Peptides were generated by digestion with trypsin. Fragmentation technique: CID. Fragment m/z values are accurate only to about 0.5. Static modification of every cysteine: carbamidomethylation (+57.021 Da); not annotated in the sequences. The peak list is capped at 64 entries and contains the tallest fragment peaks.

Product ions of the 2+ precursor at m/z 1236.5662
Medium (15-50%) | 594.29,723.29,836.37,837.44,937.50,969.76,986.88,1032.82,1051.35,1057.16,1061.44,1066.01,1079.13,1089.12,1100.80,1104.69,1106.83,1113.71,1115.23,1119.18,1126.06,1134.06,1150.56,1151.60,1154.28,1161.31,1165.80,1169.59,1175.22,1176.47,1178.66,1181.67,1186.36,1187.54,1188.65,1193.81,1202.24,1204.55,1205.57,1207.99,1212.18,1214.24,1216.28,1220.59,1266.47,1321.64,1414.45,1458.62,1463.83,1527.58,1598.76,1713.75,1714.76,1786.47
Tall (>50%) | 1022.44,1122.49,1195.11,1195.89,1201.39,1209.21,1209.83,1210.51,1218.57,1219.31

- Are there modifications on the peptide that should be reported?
  Yes, the peptide is modified: oxidation on M12.

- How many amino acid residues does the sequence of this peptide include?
  The peptide has 23 residues.

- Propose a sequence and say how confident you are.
  VELGTGTTDANM[Oxidation]DEWLEGTAFAK
Estimated probability: 99%
Could also be: none

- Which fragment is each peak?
  y21²⁺ (1122.49); y9 (1022.44); y15 (1713.75); y13 (1527.58); y8 (836.37); y7 (723.29); y20²⁺ (1066.01); y6 (594.29); y18²⁺ (986.88); y10 (1151.60); y8 M+1 (837.44); y11 (1266.47); y15 M+1 (1714.76); b13 (1321.64); y14 (1598.76)

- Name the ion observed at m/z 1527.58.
  For m/z 1527.58, the assignment is y13: the last 13 residues (NMDEWLEGTAFAK), charge 1+.

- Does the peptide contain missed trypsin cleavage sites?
  No missed sites.